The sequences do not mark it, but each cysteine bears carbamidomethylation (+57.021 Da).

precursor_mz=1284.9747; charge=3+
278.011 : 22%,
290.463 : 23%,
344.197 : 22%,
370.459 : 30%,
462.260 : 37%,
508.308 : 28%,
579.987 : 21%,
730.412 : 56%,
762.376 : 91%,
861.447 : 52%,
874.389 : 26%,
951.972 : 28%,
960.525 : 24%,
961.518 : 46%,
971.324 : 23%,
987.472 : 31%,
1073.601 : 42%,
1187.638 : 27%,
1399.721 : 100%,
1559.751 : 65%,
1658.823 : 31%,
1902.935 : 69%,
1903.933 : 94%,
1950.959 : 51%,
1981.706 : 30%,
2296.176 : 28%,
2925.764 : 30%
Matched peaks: 462.260 y4, 762.376 y7 +GGW, 861.447 y8 +V, 960.525 y9 +V, 1073.601 y10 +I, 1187.638 y11 +N, 1399.721 y13 +PD, 1559.751 y14 +C, 1658.823 y15 +V, 1902.935 y17 +PF, 951.972 y17²⁺, 874.389 b9, 987.472 b10 +I, 1950.959 b18, 344.197 internal-PFV, 730.412 internal-PYKDIL, 1903.933 y17 isotope
ID: LGATSEGEEIYAPYKDILPFVCPDNIVVGGWDISK [probable]
Formula: C176H266N40O55S; Error: +1.4 ppm; Cleavages seen: 12 of 34; Order not shown by the fragments: L1-E9, Y11-L18, P19-F20, P23-D24, G29-W31, D32-K35

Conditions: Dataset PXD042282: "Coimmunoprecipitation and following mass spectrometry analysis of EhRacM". The material is from Entamoeba histolytica HM-1:IMSS. The sample: strain: HM-1:IMSS; material: trophozoites; genotype: HA-EhRacM overexpression; treatment: DSP crosslinking; medium: BIS medium; extract: anti-HA co-immunoprecipitation eluate. Cleaved with trypsin. The experiment used Orbitrap Fusion Lumos as its mass spectrometer.